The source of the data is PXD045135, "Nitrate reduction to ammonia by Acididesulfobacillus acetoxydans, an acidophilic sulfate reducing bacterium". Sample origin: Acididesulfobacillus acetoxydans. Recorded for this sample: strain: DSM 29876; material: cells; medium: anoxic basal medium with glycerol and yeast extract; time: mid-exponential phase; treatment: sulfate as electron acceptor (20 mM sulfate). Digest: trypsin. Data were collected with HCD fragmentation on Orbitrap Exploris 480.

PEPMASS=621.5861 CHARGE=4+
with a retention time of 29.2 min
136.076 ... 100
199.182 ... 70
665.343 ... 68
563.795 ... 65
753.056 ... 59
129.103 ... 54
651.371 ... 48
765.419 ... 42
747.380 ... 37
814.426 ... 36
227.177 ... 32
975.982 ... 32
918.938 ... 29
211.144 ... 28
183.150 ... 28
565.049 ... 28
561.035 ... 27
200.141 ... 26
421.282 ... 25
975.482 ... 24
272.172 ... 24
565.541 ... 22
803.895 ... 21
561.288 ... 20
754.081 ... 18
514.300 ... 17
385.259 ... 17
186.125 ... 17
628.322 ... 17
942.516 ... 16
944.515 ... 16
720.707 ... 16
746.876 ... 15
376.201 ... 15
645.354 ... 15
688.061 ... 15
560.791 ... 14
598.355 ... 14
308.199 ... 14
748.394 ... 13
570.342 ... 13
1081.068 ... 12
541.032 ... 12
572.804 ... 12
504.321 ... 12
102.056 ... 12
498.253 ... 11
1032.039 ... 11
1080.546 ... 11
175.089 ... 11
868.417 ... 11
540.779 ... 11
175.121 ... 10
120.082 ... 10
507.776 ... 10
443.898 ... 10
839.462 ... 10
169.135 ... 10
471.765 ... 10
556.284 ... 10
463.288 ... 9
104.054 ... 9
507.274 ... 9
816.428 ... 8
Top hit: LLPPIITENYGQW(+15.99)KYHEIPR
Posterior probability: 0.90
Close rivals: nothing close
Theoretical neutral mass: 2482.3009 Da
Error: +5.8 ppm
Explained intensity: 64%
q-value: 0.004
Protein match: Sulfite reductase (NADPH) (DEACI_0669, A0A8S0X3E4)
Protein's organism: Acididesulfobacillus acetoxydans
Order taken from the database: G11-Q12
Fragment matches:
175.121  y1
272.172  y2
385.259  y3
514.300  y4
651.371  y5
814.426  y6
942.516  y7
471.765  y7^2
572.804  y8^2
665.343  y10^2
443.898  y10^3
746.876  y11^2
498.253  y11^3
803.895  y12^2
868.417  y13^2
918.938  y14^2
975.482  y15^2
1032.039  y16^2
1080.546  y17^2
720.707  y17^3
540.779  y17^4
753.056  y18^3
227.177  b2
421.282  b4
563.795  y8-H2O^2
628.322  y9-NH3^2
199.182  a2
183.150  internal LP-CO
211.144  internal LP
308.199  internal LPP
102.056  immonium E
136.076  immonium Y
541.032  y17^4 isotope
975.982  y15^2 isotope